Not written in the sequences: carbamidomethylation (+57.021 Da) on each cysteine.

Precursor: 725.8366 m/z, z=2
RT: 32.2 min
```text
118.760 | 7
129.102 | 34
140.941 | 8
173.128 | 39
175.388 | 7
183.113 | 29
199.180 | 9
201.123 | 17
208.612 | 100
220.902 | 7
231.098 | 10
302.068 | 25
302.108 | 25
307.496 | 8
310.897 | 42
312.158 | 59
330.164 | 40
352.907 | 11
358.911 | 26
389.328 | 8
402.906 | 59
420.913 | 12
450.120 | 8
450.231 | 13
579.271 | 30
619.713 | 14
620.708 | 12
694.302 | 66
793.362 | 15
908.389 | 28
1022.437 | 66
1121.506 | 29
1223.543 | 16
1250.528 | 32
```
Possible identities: {"VTEVNDVDETSSR": "99%"}
PTMs: none
Formula: C57H95N17O27
Mass error: +0.2 ppm
Explained intensity: 52%
Bonds covered: 8 of 12
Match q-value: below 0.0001
Observed mass: 1449.659 Da
Residues the ladder does not order: V1-T2, T10-R13
Annotation:
```text
118.760 | 7 <unassigned>
129.102 | 34 <unassigned>
140.941 | 8 <unassigned>
173.128 | 39 <a2>
175.388 | 7 <unassigned>
183.113 | 29 <b2-H2O>
199.180 | 9 <unassigned>
201.123 | 17 <b2>
208.612 | 100 <unassigned>
220.902 | 7 <unassigned>
231.098 | 10 <int. TE>
302.068 | 25 <unassigned>
302.108 | 25 <unassigned>
307.496 | 8 <unassigned>
310.897 | 42 <unassigned>
312.158 | 59 <b3-H2O>
330.164 | 40 <b3>
352.907 | 11 <unassigned>
358.911 | 26 <unassigned>
389.328 | 8 <unassigned>
402.906 | 59 <unassigned>
420.913 | 12 <unassigned>
450.120 | 8 <unassigned>
450.231 | 13 <y4>
579.271 | 30 <y5>
619.713 | 14 <unassigned>
620.708 | 12 <unassigned>
694.302 | 66 <y6>
793.362 | 15 <y7>
908.389 | 28 <y8>
1022.437 | 66 <y9>
1121.506 | 29 <y10>
1223.543 | 16 <unassigned>
1250.528 | 32 <y11>
```

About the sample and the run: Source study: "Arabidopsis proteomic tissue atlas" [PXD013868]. Species of origin: Arabidopsis thaliana. Protein digestion was performed with trypsin. Spectra were acquired by HCD fragmentation; the instrument was Q Exactive HF.